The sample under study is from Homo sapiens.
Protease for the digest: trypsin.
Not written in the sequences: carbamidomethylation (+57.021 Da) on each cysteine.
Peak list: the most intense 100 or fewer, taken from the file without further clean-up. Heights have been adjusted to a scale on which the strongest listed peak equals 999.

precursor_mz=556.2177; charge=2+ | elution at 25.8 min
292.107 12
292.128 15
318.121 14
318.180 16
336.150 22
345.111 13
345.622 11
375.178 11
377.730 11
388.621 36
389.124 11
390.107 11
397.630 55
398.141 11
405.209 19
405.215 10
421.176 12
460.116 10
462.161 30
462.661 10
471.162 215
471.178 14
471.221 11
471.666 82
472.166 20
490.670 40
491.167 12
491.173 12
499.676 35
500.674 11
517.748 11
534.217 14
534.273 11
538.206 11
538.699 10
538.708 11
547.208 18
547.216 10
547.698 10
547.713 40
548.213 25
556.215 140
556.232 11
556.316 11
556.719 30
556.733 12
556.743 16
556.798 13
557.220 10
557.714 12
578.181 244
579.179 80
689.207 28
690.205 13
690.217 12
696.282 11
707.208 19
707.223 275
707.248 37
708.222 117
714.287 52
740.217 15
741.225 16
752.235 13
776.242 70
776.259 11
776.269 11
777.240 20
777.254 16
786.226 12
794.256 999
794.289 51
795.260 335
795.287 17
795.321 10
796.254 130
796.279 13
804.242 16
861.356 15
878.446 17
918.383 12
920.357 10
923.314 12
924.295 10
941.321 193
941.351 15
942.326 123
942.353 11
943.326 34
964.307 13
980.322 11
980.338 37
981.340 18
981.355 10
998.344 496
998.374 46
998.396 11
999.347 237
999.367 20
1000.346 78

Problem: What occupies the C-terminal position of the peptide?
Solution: Arginine, R.

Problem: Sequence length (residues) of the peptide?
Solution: 8 residues in total.

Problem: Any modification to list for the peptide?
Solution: Yes, it bears phosphorylation on Y6.

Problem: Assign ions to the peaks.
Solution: y(3) at 578.181 | y(4) at 707.223 | y(5) at 794.256 | y(5)²⁺ at 397.630 | y(6) at 941.321 | y(6)²⁺ at 471.162 | y(7) at 998.344 | y(7)²⁺ at 499.676 | b(3) at 318.180 | b(4) at 405.215 | y(2)-NH3 at 318.121 | y(4)-H2O at 689.207 | y(4)-H2O²⁺ at 345.111 | y(5)-H2O at 776.242 | y(5)-H2O²⁺ at 388.621 | y(6)-H2O at 923.314 | y(6)-NH3 at 924.295 | y(6)-H2O²⁺ at 462.161 | y(7)-H2O at 980.338 | y(7)-H2O²⁺ at 490.670 | p-H2O²⁺ at 547.216 | p-NH3²⁺ at 547.698 | p²⁺ at 556.215 | GFS internal at 292.128 | y(5)-H2O²⁺+i at 389.124 | y(6)-H2O²⁺+i at 462.661 | y(6)²⁺+i at 471.666 | y(6)²⁺+2i at 472.166 | y(7)-H2O²⁺+i at 491.167 | y(7)-H2O²⁺+i at 491.173 | p²⁺+i at 556.719 | y(3)+i at 579.179 | y(4)-H2O+i at 690.205 | y(4)+i at 708.222 | y(5)-H2O+i at 777.240 | y(5)+i at 795.260 | y(6)+i at 942.326 | y(6)+2i at 943.326 | y(7)-H2O+i at 981.340 | y(7)+i at 999.347 | y(7)+2i at 1000.346

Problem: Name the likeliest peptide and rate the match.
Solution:
1) LGFSEY[+79.9663]CR (very high, 99%)

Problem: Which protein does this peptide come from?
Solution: DNA replication licensing factor MCM6 (MCM6, Q14566), residues 715 to 722.